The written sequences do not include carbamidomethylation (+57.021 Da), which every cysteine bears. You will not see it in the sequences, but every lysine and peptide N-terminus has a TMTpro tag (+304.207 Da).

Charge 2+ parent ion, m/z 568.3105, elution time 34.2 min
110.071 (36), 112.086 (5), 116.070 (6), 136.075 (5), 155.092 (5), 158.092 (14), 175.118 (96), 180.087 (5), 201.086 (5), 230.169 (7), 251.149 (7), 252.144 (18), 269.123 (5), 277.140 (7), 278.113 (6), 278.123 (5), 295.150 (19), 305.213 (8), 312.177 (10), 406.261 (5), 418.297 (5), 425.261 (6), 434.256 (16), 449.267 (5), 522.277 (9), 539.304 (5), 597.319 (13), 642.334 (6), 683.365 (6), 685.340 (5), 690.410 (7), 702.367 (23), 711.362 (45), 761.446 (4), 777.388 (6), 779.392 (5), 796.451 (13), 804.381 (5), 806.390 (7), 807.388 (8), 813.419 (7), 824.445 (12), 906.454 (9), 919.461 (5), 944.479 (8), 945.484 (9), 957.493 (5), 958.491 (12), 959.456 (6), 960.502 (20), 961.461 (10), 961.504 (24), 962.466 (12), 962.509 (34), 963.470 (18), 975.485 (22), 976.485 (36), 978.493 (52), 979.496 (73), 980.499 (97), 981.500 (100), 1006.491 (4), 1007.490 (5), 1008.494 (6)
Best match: YEGGIHR
Chance of being right: 0.55
Alternative assignments: EYGGIHR (0.35)
Matched peaks, assuming the first: 110.071: immonium H, 112.086: immonium R-NH3, 136.075: immonium Y, 158.092: y1-NH3, 175.118: y1, 295.150: y2-NH3, 305.213: whole tag, 312.177: y2, 425.261: y3, 522.277: y5-NH3, 539.304: y5, 597.319: b2, 683.365: a4, 711.362: b4, 796.451: a5, 824.445: b5, 961.504: b6

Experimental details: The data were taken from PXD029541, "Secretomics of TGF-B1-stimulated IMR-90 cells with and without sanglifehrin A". Sample species: Homo sapiens. Experimental condition: strain: IMR-90; material: lung fibroblast culture supernatant (secretome); method: TMT multiplexed, Orbitrap Fusion Lumos; extract: tryptic peptides. Enzyme used for proteolysis: trypsin.